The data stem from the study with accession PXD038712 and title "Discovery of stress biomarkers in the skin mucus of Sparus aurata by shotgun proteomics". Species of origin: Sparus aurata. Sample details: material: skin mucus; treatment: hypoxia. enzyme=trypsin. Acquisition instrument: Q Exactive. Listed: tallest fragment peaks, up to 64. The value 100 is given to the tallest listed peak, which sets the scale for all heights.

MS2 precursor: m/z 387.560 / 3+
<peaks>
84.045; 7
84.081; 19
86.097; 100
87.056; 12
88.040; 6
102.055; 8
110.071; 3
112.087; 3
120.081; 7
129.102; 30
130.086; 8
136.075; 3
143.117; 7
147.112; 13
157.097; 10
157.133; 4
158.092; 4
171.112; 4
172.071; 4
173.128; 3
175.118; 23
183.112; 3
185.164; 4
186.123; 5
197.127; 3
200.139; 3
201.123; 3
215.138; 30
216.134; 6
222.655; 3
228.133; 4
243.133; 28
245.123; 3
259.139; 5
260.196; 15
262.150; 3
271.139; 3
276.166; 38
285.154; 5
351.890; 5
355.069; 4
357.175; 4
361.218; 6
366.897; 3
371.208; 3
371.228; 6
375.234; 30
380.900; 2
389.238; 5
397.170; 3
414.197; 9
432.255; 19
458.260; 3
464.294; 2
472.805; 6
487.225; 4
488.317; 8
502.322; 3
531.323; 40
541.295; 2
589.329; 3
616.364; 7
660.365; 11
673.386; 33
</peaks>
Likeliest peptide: SKIETNLVTR - almost certain
Modified residues: none | Chemical formula: C49H89N15O17 | Cleavages seen: 6 of 9 | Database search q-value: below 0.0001 | Source protein: Envoplakin a (evpla, A0A671YGU6) | Order not fixed by the main ion series: S1-K2, I3-E4, T5-N6
Peak labels:
- y1+, 175.118
- y2+, 276.166
- y3+, 375.234
- y4+, 488.317
- b2+, 216.134
- b4+, 458.260
- y1-NH3+, 158.092
- y2-NH3+, 259.139
- b5-H2O+, 541.295
- KIE internal, 371.228
- imm(E-H2O), 84.045
- imm(K-NH3), 84.081
- imm(L/I), 86.097
- imm(N), 87.056
- imm(E), 102.055
- imm(R-NH3), 112.087